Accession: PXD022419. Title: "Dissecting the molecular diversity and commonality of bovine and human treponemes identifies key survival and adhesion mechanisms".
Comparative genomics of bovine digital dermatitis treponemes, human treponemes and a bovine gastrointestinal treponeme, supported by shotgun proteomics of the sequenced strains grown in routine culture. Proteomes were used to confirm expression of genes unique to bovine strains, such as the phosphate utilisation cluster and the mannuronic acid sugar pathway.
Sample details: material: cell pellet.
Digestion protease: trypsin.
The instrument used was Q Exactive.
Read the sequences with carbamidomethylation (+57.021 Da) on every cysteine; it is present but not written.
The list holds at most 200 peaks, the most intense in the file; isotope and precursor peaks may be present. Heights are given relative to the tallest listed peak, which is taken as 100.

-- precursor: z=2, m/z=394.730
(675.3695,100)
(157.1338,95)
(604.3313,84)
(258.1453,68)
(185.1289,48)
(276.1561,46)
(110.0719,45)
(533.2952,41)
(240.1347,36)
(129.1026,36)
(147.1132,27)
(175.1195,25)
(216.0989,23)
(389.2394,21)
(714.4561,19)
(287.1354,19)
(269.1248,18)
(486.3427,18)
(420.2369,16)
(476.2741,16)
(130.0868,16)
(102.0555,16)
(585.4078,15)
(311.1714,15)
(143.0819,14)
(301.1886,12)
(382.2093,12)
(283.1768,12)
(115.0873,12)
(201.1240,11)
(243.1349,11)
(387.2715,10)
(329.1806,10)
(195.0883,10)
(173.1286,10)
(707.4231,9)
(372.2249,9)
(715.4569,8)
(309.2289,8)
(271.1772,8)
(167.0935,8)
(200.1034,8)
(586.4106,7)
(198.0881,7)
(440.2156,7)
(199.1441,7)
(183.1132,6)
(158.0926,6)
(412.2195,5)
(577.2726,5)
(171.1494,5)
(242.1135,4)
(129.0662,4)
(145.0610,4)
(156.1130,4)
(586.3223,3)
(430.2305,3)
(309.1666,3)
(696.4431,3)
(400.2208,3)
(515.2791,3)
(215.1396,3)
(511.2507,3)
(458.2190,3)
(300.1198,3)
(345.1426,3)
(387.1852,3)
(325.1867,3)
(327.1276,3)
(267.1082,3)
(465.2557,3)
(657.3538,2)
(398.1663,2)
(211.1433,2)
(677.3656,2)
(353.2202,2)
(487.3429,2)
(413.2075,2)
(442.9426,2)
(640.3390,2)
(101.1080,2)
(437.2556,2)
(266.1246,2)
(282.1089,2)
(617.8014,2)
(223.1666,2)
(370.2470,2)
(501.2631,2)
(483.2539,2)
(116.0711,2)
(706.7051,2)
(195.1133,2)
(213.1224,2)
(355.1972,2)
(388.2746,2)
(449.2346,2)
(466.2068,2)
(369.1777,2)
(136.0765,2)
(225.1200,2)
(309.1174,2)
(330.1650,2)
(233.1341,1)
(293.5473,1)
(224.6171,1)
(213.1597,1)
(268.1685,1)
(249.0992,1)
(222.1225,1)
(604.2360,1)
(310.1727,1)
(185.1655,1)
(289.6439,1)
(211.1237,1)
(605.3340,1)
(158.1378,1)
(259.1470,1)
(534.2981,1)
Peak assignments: 147.1132 -> y1 | 276.1561 -> y2 | 389.2394 -> y3 | 476.2741 -> y4 | 533.2952 -> y5 | 604.3313 -> y6 | 675.3695 -> y7 | 185.1289 -> b2 | 400.2208 -> b5 | 129.1026 -> y1-H2O | 130.0868 -> y1-NH3 | 258.1453 -> y2-H2O | 515.2791 -> y5-H2O | 586.3223 -> y6-H2O | 657.3538 -> y7-H2O | 329.1806 -> y7-H2O²⁺ | 382.2093 -> b5-H2O | 157.1338 -> a2 | 372.2249 -> a5 | 115.0873 -> internal AA-CO | 129.0662 -> internal AG | 143.0819 -> internal AA | 145.0610 -> internal GS | 173.1286 -> internal SL-CO | 183.1132 -> internal SL-H2O | 198.0881 -> internal AGS-H2O | 200.1034 -> internal AAG | 201.1240 -> internal SL | 215.1396 -> internal LE-CO | 216.0989 -> internal AGS | 243.1349 -> internal LE | 287.1354 -> internal AAGS | 330.1650 -> internal SLE | 387.1852 -> internal GSLE | 101.1080 -> imm(K) | 102.0555 -> imm(E) | 158.1378 -> a2+i | 259.1470 -> y2-H2O+i | 534.2981 -> y5+i | 605.3340 -> y6+i
Ranked matches:
1. IAAGSLEK - 99%
Mods: none | Elemental formula: C34H61N9O12 | Calculated monoisotopic mass: 787.4440 Da | Explained intensity: 64% | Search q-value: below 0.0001 | From protein: Selenide, water dikinase (selD, A0A0B7GWY0)
Likely co-fragmented peptide: KAAGHEVVVLR (3+), giving 175.1195 -> y1 | 271.1772 -> b3 | 387.2715 -> y3 | 465.2557 -> b5 | 486.3427 -> y4 | 585.4078 -> y5 | 714.4561 -> y6